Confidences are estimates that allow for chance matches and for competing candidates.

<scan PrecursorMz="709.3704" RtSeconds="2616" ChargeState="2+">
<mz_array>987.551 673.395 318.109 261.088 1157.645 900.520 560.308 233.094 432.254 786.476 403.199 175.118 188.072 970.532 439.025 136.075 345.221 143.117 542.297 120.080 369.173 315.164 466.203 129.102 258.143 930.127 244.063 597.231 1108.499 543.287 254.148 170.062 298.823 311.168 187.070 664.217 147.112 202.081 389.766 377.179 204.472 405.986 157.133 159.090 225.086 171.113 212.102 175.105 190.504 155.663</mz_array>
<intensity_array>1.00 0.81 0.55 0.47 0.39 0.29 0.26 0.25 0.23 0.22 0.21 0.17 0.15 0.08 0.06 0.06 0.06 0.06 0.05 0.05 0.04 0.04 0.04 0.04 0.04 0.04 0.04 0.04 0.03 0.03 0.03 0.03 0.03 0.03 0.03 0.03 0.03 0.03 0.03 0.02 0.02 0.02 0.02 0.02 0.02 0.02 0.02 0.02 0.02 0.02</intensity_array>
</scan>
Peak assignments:
- 175.118: y1 +R
- 345.221: y3 +GI
- 432.254: y4 +S
- 560.308: y5 +Q
- 673.395: y6 +L
- 786.476: y7 +I
- 900.520: y8 +N
- 987.551: y9 +S
- 1157.645: y11 +GI
- 261.088: b2 +ME
- 318.109: b3 +G
- 542.297: y5-H2O
- 543.287: y5-NH3
- 970.532: y9-NH3
- 233.094: a2
- 143.117: internal-GI-CO
- 171.113: internal-GI
- 187.070: internal-EG
- 202.081: internal-SN
- 258.143: internal-GIS
- 315.164: internal-ISN
Best candidate: MEGISNILQSGIR
Confidence in the match: 99%
Monoisotopic mass: 1416.7395 Da
Precursor mass error: -9.3 ppm
Explained intensity: 81%
Cleavages seen: 10 of 12
Organism: Homo sapiens
Precursor neutral mass: 1416.726 Da
Order not shown by the fragments: M1-E2, G11-I12

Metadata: The sample material stems from Homo sapiens. Fragmentation was carried out by HCD.